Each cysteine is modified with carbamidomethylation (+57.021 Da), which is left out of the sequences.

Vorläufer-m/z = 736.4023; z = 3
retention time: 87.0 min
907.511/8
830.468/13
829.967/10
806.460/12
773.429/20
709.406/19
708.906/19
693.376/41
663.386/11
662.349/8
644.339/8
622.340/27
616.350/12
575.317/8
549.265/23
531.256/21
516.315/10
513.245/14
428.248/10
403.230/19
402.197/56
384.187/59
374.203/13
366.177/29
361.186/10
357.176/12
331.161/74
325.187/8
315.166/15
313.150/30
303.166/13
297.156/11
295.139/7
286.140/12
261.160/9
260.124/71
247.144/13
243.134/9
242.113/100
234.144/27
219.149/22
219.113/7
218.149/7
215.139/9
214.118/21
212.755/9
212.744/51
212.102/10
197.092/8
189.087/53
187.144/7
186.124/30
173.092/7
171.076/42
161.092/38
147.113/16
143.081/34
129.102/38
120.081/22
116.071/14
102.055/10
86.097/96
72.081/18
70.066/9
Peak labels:
147.113,y1
234.144,y2
622.340,y6
693.376,y7
806.460,y8
907.511,y9
616.350,y12++
708.906,y14++
773.429,y15++
829.967,y16++
189.087,b2
260.124,b3
331.161,b4
402.197,b5
549.265,b6
662.349,b7
129.102,y1-H2O
171.076,b2-H2O
242.113,b3-H2O
313.150,b4-H2O
384.187,b5-H2O
531.256,b6-H2O
644.339,b7-H2O
161.092,a2
303.166,a4
374.203,a5
143.081,AA internal
173.092,TA internal
186.124,GK internal
187.144,IT-CO internal
212.102,PN internal
214.118,AAA internal
215.139,IT internal
219.113,AF internal
243.134,LE internal
261.160,FL internal
297.156,EGK-H2O internal
315.166,EGK internal
325.187,PNI internal
361.186,AAAF internal
403.230,AAFL internal
428.248,LEGK internal
70.066,imm(P)
86.097,imm(L/I)
102.055,imm(E)
120.081,imm(F)
709.406,y14++ M+1
830.468,y16++ M+1
Likeliest peptide: STAAAFLEGKPNITLASSTISK (99%)
Mods: none
Calculated monoisotopic mass: 2206.1845 Da
Matched intensity: 83%
Source protein: Glucose-methanol-choline oxidoreductase (CNAG_05258, J9VS38)
Taxon: Cryptococcus neoformans
Measured neutral mass: 2206.185 Da

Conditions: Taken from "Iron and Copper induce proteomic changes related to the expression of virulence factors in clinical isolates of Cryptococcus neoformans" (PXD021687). Organism of origin: Cryptococcus neoformans VNI. Sample conditions: strain: clinical isolate 2807 (VNI); material: cytoplasmic protein extract of yeast cells; medium: minimal medium. The digestion used trypsin. Mass spectrometer used: Q Exactive HF.